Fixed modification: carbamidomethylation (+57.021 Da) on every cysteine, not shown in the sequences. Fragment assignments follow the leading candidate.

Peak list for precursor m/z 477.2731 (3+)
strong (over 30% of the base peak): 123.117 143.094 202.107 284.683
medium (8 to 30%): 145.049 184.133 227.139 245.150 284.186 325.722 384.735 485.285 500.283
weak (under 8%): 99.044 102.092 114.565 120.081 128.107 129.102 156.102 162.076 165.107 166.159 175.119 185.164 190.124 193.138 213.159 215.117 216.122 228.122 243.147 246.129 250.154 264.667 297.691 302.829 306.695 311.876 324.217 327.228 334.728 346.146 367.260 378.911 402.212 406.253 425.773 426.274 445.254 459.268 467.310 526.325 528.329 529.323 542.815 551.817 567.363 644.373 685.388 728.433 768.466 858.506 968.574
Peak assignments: -
Top candidate: unidentified

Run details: The analysed material came from Mus musculus. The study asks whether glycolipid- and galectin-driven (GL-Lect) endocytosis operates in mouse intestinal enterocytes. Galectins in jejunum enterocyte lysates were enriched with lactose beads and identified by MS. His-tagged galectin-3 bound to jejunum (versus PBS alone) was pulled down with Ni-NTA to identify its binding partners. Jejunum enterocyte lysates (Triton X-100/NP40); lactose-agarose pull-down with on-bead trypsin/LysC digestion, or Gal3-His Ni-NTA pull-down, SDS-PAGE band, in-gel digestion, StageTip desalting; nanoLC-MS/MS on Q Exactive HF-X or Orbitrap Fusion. The sample: strain: C57BL/6; material: jejunum enterocytes. The enzyme used for digestion was trypsin. Fragmentation | HCD.